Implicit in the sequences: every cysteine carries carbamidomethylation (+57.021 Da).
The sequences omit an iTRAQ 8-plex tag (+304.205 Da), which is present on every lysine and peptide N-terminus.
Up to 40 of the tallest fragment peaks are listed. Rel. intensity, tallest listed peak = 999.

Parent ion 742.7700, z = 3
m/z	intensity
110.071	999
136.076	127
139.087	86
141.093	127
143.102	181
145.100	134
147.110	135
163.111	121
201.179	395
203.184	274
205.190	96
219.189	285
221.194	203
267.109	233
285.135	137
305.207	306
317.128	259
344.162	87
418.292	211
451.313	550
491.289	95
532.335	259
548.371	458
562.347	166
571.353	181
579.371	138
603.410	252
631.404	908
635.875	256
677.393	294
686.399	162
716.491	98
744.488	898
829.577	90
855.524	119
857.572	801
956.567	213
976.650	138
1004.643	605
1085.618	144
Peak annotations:
ion	m/z
y1 +K	451.31
y2 +Q	579.37
y4 +LY	855.52
y5 +T	956.57
y6 +E	1085.62
b1 +I	418.29
b3 +GG	532.34
b4 +V	631.40
b5 +I	744.49
b6 +L	857.57
b7 +F	1004.64
b8^2+ +H	571.35
b9^2+ +E	635.88
b10^2+ +T	686.40
y2-17	562.35
b10-18^2+	677.39
a4	603.41
a5	716.49
a6	829.58
a7	976.65
internal HE	267.11
internal FH	285.14
imm. H	110.07
imm. Y	136.08
Plausible peptides:
  IGGVILFHETLYQK	secure, 99%
Mods: only the fixed ones
Molecular formula: C91[13C]14H168N24[15N]2O26
Error: -6.8 ppm
Observed mass: 2225.288 Da
Termini: one end was not made by the enzyme

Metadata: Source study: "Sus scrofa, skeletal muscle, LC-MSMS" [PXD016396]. Sample organism: Sus scrofa domesticus. Sample details: run type: fraction series; strain: Duroc x Landrace x Large White crossbred; material: longissimus dorsi skeletal muscle; multiplexed diets: control (1.31% lysine), lysine deficiency (0.83% lysine), lysine rescue, pooled reference; fraction: 10. The proteins underwent trypsin digestion. Acquisition details: instrument Orbitrap Fusion, fragmentation HCD.